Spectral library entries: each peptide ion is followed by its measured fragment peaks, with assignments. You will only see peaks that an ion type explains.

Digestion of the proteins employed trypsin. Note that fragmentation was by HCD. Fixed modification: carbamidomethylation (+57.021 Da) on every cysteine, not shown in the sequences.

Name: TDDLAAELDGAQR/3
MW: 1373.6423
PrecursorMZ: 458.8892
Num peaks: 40
101.072 14 immonium Q
102.056 40 immonium E
115.087 5 int. AA-CO
129.066 8 int. GA
143.082 7 int. AA
158.093 5 y(1)-NH3
173.056 8 int. DG
173.092 10 int. AE-CO
175.119 32 y(1)
185.128 6 int. LA
189.087 6 a(2)
201.087 13 int. AE
201.124 24 int. DL-CO
217.082 12 b(2)
229.118 21 int. DL
244.093 6 int. DGA
286.151 15 y(2)-NH3
300.155 10 int. DLA
303.178 15 y(2)
314.099 6 b(3)-H2O
332.109 43 b(3)
344.145 8 int. DDL
374.215 10 y(3)
414.210 4 y(4)-NH3
415.181 6 int. DDLA
417.202 6 a(4)
431.237 100 y(4)
445.194 9 b(4)
498.219 8 b(5)-H2O
516.230 14 b(5)
528.253 10 y(5)-H2O
529.241 7 y(5)-NH3
546.264 92 y(5)
569.258 8 b(6)-H2O
587.268 9 b(6)
641.336 6 y(6)-H2O
659.348 23 y(6)
716.310 5 b(7)
770.380 7 y(7)-H2O
788.392 6 y(7)
Confidence: confident, 99%